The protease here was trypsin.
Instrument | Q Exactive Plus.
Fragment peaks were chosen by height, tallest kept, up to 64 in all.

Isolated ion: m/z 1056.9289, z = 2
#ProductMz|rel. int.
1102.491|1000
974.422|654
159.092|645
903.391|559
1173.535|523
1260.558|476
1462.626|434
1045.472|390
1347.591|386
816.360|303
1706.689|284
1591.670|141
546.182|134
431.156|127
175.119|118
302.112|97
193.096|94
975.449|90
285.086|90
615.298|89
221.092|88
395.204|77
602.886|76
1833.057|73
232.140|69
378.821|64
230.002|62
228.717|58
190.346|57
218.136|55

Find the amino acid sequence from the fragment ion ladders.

Converting the precursor at m/z 1056.9289 (2+) to neutral mass gives 2111.843 Da.

y ladder from the C-terminus, baseline water + proton = 19.018:
y1 175.119: +156.101 = R
y2 232.140: +57.021 = G
y3 395.204: +163.064 = Y
y? 816.360: +421.156 = residues not identified by this step
y? 903.391: +87.031 = S
y? 974.422: +71.031 = A
y? 1045.472: +71.050 = A
y? 1102.491: +57.019 = G
y? 1173.535: +71.044 = A
y? 1260.558: +87.023 = S
y? 1347.591: +87.033 = S
y? 1462.626: +115.035 = D
y? 1591.670: +129.044 = E
y? 1706.689: +115.019 = D
From the last y ion up to MH+: 406.16 = residues not identified by this step

Together the steps give <406.16>DEDSSAGAAS<421.156>YGR, with each open stretch written as its mass.

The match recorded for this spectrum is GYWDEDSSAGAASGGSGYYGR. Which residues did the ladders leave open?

GYW weighs 406.164, for the gap of 406.16.
GGSGY weighs 421.160, for the gap of 421.156.
Total: 2111.846 Da calculated, 2111.843 Da from the precursor.

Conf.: 0.99
Peak labels:
ion	m/z
immonium W	159.092
y1	175.119
a2	193.096
b2	221.092
y2	232.140
int(WD)	302.112
y3	395.204
int(WDE)	431.156
int(WDED)	546.182
y8	816.360
y9	903.391
y10	974.422
y11	1045.472
y12	1102.491
y13	1173.535
y14	1260.558
y15	1347.591
y16	1462.626
y17	1591.670
y18	1706.689